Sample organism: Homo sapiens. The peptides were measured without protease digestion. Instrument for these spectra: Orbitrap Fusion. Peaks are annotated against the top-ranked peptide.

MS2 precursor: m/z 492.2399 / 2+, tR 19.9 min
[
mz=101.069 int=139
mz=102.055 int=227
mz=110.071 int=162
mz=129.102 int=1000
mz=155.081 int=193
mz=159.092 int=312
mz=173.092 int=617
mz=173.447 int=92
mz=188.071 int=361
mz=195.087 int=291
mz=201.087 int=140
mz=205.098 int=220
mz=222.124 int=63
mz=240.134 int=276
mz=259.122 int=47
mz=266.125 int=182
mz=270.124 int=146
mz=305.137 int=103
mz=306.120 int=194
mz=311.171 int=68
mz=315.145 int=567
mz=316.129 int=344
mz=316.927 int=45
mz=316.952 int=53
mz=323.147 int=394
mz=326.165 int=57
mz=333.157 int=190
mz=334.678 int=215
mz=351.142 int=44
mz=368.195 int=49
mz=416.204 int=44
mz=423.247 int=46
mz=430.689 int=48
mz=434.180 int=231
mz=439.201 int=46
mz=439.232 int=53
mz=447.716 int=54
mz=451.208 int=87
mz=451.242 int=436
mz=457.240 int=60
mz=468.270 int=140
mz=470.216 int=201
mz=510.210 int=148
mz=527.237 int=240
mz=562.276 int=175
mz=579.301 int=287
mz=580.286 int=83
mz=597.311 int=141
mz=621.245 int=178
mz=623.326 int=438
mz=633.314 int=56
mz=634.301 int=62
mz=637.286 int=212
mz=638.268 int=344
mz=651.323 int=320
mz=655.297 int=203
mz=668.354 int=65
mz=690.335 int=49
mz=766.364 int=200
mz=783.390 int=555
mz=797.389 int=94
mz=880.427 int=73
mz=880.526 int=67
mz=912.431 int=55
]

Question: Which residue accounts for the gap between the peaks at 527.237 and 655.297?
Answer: The distance between the peaks is 128.060, which fits the residue mass of glutamine (Q), 128.059.

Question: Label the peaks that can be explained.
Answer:
mz,ion
205.10,y1 +W
333.16,y2 +Q
470.22,y3 +H
527.24,y4 +G
655.30,y5 +Q
783.39,y6 +K
912.43,y7 +E
201.09,b2 +AE
457.24,b4 +KQ
651.32,b6 +GH
326.17,b6^2
315.15,y2-18
316.13,y2-17
510.21,y4-17
638.27,y5-17
766.36,y6-17
447.72,y7-18^2
311.17,b3-18
439.23,b4-18
633.31,b6-18
634.30,b6-17
173.09,a2
623.33,a6
323.15,internal-QGH
451.21,internal-QGHQ
451.24,internal-KQGH
102.06,Imm-E
110.07,Imm-H
159.09,Imm-W

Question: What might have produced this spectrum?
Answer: AEKQGHQW (prob. 99%)

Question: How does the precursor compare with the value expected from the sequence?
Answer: The theoretical m/z is 492.2383, which gives an error of +3.2 ppm.

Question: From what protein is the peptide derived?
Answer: Nuclear pore complex protein Nup214 (NUP214, P35658), residues 689 to 696.

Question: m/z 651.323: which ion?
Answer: The m/z 651.323 peak is b6, meaning the first 6 residues (AEKQGH), charge 1+.

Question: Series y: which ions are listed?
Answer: y1, y2, y3, y4, y5, y6 and y7.